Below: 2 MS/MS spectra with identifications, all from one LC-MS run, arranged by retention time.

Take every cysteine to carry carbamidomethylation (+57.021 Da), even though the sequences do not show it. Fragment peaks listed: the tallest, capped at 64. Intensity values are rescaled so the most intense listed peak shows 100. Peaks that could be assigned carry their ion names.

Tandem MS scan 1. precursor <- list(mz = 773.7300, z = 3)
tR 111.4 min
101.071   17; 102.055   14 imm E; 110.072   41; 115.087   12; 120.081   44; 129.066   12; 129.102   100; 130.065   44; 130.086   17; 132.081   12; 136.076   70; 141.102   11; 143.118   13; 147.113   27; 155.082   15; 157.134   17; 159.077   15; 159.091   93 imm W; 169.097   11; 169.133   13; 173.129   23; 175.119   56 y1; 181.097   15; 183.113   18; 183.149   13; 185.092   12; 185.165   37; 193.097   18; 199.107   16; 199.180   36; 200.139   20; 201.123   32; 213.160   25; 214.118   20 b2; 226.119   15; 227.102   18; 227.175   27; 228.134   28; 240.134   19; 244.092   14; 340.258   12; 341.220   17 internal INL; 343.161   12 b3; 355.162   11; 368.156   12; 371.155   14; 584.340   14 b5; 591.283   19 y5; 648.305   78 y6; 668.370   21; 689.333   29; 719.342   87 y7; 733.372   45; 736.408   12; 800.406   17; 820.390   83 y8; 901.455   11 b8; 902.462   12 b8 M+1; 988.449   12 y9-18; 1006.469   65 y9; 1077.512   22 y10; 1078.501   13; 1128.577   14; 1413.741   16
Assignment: VNEKIETSINLAWTAGSNNTR at M+1, probability 0.90
Measured neutral mass: 2318.168 Da (M+1 peak)

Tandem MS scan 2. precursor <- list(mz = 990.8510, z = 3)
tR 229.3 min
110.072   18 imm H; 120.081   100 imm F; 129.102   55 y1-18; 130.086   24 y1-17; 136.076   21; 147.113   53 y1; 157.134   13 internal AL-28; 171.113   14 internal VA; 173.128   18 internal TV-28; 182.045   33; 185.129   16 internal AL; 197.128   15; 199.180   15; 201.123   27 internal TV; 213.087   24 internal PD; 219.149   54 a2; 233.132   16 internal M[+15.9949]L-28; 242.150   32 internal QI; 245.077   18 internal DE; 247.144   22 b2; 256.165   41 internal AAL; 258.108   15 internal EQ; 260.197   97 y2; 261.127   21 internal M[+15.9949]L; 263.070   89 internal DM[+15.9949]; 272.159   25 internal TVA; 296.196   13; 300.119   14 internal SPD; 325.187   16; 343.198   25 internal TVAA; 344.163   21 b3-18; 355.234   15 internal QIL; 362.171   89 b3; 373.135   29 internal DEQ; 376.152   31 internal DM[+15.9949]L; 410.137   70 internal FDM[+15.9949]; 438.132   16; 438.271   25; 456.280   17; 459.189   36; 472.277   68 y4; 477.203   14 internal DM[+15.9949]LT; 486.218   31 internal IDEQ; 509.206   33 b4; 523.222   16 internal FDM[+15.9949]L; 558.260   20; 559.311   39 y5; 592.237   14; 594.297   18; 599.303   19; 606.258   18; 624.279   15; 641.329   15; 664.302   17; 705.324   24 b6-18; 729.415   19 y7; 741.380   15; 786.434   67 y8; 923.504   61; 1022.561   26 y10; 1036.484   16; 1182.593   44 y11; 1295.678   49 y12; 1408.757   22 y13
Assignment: VFDM[+15.9949]LTVAALIDEQILCVHGGLSPDIK, probability 0.99
Measured neutral mass: 2969.531 Da

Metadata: The sample was sourced from Homo sapiens. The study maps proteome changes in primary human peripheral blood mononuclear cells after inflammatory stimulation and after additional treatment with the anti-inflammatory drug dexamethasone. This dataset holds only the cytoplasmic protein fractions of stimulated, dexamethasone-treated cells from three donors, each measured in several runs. Experimental condition: material: peripheral blood mononuclear cells; treatment: inflammatory stimulation plus dexamethasone; extract: cytoplasmic proteins. Proteolytic enzyme: trypsin. The spectra were recorded with HCD fragmentation.